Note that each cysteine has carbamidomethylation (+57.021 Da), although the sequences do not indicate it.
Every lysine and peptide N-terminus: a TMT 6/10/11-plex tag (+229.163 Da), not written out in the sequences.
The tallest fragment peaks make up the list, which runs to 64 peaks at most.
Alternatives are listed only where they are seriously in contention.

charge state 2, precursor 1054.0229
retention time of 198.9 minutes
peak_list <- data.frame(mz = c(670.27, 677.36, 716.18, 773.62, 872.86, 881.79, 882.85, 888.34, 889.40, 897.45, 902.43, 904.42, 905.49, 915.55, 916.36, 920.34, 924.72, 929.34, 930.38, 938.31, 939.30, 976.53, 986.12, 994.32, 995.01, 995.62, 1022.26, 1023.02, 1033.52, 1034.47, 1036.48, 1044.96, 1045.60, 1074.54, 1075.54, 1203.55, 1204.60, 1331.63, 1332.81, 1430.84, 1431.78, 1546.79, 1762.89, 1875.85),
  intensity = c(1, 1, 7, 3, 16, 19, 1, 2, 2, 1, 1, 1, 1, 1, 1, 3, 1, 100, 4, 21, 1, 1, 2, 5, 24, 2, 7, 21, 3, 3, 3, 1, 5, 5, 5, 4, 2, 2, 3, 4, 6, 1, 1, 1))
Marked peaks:
677.36 → y6
1033.52 → y9
1074.54 → b8
1203.55 → b9
1204.60 → b9 isotope
1331.63 → b10
1430.84 → b11
Possible peptides:
  LACQADSVEQVDDTILT (confidence 90%)
Mods: only the fixed ones
Monoisotopic mass: 2106.0354 Da
Matched intensity: 7%
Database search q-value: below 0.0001
Stretches of unproven order: L1-V8, D12-T17

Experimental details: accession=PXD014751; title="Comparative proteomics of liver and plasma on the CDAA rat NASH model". Species: Rattus norvegicus. Sample conditions: strain: Han Wistar (RjHan:WI); time: 12 weeks on diet; diet: CDAA and CSAA animals mixed in one TMT plex. The proteins had been digested by trypsin. Recorded with CID fragmentation (instrument: Orbitrap Fusion Lumos). Fragment m/z values are accurate only to about 0.5.